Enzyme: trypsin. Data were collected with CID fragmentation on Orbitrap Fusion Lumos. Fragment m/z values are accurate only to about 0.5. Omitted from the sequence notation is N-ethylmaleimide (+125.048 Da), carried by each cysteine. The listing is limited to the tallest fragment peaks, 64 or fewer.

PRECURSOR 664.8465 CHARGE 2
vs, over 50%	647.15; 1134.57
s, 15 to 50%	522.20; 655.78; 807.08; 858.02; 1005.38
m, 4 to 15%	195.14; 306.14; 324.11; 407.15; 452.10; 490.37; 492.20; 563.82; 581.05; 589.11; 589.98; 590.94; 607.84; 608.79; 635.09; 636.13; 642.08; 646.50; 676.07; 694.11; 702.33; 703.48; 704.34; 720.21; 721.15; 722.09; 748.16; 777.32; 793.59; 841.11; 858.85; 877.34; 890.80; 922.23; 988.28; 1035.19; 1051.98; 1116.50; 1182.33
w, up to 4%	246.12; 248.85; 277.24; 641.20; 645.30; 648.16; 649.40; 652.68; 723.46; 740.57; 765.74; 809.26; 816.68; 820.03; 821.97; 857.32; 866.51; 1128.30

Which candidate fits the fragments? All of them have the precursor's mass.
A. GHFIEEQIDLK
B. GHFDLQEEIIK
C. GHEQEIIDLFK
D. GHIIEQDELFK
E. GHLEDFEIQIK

C, which is GHEQEIIDLFK. Counting the matched b and y ions gives 5 for A, 4 for B, 17 for C, 8 for D and 5 for E.

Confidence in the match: high
Matched peaks: 1134.57 y9, 1005.38 y8, 655.78 parent-H2O++, 807.08 b7, 522.20 y4, 407.15 y3, 748.16 y6, 922.23 b8, 1182.33 b10, 694.11 b6, 988.28 y8-NH3, 635.09 y5, 877.34 y7, 1116.50 y9-H2O, 324.11 b3, 581.05 b5, 452.10 b4, 1035.19 b9, 676.07 b6-H2O